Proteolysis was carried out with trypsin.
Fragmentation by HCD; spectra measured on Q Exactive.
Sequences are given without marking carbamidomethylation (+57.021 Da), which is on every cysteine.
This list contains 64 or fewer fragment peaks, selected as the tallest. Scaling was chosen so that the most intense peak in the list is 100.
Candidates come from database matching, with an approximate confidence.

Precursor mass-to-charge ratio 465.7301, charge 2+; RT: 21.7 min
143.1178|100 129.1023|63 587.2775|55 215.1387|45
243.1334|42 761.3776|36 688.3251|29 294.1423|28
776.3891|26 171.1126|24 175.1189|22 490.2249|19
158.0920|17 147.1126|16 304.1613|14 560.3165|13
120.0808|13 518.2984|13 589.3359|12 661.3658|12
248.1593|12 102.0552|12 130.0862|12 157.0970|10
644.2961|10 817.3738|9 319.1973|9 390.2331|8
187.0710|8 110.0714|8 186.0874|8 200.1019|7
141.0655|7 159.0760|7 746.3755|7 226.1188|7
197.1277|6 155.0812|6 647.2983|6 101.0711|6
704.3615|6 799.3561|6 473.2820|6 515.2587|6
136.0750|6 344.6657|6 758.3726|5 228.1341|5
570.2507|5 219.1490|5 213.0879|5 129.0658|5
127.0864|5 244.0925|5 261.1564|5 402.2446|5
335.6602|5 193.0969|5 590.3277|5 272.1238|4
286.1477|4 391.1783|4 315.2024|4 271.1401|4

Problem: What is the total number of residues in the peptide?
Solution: 8 residues in total.

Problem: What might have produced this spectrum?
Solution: LETPGEER 0.99

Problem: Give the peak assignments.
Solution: 102.0552 (imm(E)); 158.0920 (y1-17); 175.1189 (y1); 215.1387 (a2); 243.1334 (b2); 286.1477 (y2-18); 294.1423 (y5^2); 304.1613 (y2); 335.6602 (y6-18^2); 344.6657 (y6^2); 490.2249 (y4); 570.2507 (y5-17); 587.2775 (y5); 688.3251 (y6); 799.3561 (y7-18); 817.3738 (y7)
Likely interfering peptide: GLGDAGAAATK/2 at m/z 466.25, with 147.1126 (y1); 171.1126 (b2); 228.1341 (b3); 248.1593 (y2); 319.1973 (y3); 390.2331 (y4); 704.3615 (y8); 761.3776 (y9)